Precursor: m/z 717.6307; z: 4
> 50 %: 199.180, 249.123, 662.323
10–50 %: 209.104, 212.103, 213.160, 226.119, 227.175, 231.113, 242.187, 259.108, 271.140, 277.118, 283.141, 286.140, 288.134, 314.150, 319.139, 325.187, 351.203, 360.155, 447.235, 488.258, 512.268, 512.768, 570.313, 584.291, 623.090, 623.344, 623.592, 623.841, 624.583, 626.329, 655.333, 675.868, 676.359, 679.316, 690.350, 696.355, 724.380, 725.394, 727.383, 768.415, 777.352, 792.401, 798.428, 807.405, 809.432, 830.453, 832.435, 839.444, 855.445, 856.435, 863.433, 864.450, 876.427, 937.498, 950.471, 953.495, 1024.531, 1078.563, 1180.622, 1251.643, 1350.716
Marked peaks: 319.139 y2, 447.235 y3, 584.291 y4, 655.333 y5, 768.415 y6, 839.444 y7, 953.495 y8, 1024.531 y9, 512.768 y9^2+, 1180.622 y11, 1251.643 y12, 626.329 y12^2+, 1350.716 y13, 675.868 y13^2+, 725.394 y14^2+, 798.428 y22^3+, 864.450 y24^3+, 277.118 b2, 259.108 b2-H2O, 360.155 b3-H2O, 249.123 a2, 271.140 int(QAA), 325.187 int(PVQ)
Leading candidate: EFTPPVQAAYQK(+58.01)VVAGVANALAHKYH - 35%
Observed mass: 2866.494 Da

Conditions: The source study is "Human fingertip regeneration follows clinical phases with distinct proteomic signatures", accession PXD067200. The sample comes from Homo sapiens. Sample conditions: material: wound fluid; clinical group: fingertip amputation wound; treatment: silicone finger cap. Digestion enzyme: trypsin. Acquisition instrument: Q Exactive HF.